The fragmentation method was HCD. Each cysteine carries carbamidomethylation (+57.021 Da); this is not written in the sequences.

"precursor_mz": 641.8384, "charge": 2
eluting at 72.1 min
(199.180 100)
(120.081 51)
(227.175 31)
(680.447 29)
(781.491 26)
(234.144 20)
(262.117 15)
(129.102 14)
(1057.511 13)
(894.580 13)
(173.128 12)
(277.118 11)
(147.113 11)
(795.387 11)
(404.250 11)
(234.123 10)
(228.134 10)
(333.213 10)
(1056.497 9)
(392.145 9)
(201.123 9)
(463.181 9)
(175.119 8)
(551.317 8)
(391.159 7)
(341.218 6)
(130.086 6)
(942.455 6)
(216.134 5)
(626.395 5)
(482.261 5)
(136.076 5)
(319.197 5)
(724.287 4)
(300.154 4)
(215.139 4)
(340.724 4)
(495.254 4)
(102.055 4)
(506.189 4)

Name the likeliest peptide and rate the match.
  LLNFDEFAVSK (confidence 0.99)

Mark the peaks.
199.18 -> a2, 120.08 -> immonium F, 227.18 -> b2, 234.14 -> y2, 262.12 -> int NF, 129.10 -> y1-H2O, 277.12 -> int EF, 147.11 -> y1, 795.39 -> y7, 404.25 -> y4, 234.12 -> int NF-CO, 228.13 -> int LN, 333.21 -> y3, 1056.50 -> y9, 392.15 -> int FDE, 463.18 -> int DEFA, 551.32 -> y5, 341.22 -> b3, 130.09 -> y1-NH3, 942.46 -> y8, 216.13 -> y2-H2O, 102.06 -> immonium E, 506.19 -> int NFDE

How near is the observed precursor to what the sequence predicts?
Error +1.4 ppm vs. calculated m/z 641.8375.

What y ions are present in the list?
y1, y2, y3, y4, y5, y7, y8 and y9.

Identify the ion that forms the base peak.
What appears at m/z 199.180 is a2, namely the first 2 residues (LL), charge 1+, minus CO.